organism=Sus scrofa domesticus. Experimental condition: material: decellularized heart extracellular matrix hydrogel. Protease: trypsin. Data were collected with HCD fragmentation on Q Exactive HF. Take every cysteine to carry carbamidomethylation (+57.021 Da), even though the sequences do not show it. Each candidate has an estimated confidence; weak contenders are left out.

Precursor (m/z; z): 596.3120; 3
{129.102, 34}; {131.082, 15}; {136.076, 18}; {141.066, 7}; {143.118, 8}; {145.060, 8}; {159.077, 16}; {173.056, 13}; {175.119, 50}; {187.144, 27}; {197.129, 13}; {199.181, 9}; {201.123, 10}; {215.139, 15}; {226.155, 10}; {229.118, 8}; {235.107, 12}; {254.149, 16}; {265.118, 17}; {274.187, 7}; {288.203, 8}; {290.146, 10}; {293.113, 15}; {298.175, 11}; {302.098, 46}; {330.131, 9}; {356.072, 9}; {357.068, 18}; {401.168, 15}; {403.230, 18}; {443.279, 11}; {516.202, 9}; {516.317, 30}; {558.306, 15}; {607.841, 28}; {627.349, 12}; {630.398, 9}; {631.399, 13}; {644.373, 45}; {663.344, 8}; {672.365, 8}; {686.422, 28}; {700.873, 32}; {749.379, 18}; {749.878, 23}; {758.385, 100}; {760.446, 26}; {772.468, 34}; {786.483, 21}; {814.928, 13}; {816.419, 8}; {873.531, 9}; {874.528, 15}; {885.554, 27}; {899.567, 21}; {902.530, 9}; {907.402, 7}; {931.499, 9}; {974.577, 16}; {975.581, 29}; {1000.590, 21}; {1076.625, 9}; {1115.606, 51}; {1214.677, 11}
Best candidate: GTIN[Deamidated]GEVDDLKQLLDR
How sure: 99%
Modifications: deamidation on N4
Molecular formula: C75H127N21O29
Calculated monoisotopic mass: 1785.9109 Da
Error: +1.9 ppm
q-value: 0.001
Order not shown by the fragments: G1-T2
Explained peaks:
y13++ 758.385
y9 1115.606
y1 175.119
int(N[Deamidated]GE) 302.098
y5 644.373
y6 772.468
y12++ 700.873
y4 516.317
y10++ 607.841
int(TI-CO) 187.144
y7 885.554
y13-NH3++ 749.878
y3 403.230
b3-H2O 254.149
b2 159.077
a2 131.082
int(N[Deamidated]GEV) 401.168
int(TI) 215.139
y9++ 558.306
int(TI-H2O) 197.129
int(N[Deamidated]G) 173.056
y14++ 814.928
y5-NH3 627.349
y10 1214.677
y7++ 443.279
int(IN[Deamidated]-CO) 201.123
y2 290.146
int(VDD) 330.131
int(IN[Deamidated]) 229.118
int(N[Deamidated]G-CO) 145.060
y11++ 672.365
b2-H2O 141.066